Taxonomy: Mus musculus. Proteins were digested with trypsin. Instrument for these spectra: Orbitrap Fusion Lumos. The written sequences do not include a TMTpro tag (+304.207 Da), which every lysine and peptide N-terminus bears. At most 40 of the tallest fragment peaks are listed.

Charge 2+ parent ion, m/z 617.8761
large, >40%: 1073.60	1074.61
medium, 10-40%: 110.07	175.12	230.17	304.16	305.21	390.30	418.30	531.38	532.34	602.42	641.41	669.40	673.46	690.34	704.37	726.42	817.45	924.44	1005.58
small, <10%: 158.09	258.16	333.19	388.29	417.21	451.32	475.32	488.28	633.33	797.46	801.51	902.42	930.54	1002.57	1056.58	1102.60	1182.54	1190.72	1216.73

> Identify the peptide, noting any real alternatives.
LIAAQTGTR - confident

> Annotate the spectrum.
y1-NH3	158.09
y1	175.12
y2-H2O	258.16
intact tag	305.21
y3	333.19
a1	390.30
y4-NH3	417.21
b1	418.30
b2	531.38
b3	602.42
y6	633.33
b4	673.46
y7	704.37
b5	801.51
y8	817.45

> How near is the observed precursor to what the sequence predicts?
Taking 617.8756 as the calculated m/z, the error equals +0.9 ppm.

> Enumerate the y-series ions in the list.
y1, y3, y6, y7 and y8.

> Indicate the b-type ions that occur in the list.
b1, b2, b3, b4 and b5.